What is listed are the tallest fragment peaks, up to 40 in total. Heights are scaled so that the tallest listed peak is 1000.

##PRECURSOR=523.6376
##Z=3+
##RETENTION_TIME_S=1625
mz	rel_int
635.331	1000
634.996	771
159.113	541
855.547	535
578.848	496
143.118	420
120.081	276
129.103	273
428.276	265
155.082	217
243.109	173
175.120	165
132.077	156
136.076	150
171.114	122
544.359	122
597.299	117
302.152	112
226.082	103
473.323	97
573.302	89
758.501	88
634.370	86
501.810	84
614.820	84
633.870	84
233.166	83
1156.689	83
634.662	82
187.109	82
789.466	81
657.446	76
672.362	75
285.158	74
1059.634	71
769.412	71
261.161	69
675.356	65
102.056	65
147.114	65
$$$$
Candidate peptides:
1) GINQPGFPTLAGKLR: confident
PTMs: none
Formula: C71H117N21O19
Mass error: +4.8 ppm
Matched intensity: 46%
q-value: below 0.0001
Order not shown by the fragments: G1-I2, P8-T9, G12-L14
Peak labels: 175.120 y1; 473.323 y4; 544.359 y5; 657.446 y6; 855.547 y8; 428.276 y8(2+); 501.810 y9(2+); 1059.634 y10; 1156.689 y11; 578.848 y11(2+); 171.114 b2; 285.158 b3; 633.870 y12-18(2+); 634.370 y12-17(2+); 143.118 a2; 155.082 PG internal; 243.109 NQ internal; 302.152 PGF internal; 120.081 F immonium

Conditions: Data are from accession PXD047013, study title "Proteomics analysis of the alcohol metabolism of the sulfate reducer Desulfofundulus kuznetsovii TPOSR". The sample material stems from Desulfofundulus sp. TPOSR. Sample conditions: strain: TPOSR (DSM 110707); genome: GCF_011393055.1; material: cells; treatment: lactate (20 mM) as electron donor; time: mid-exponential phase. The proteins underwent trypsin digestion. Precursors were fragmented using HCD; instrument: Orbitrap Exploris 480.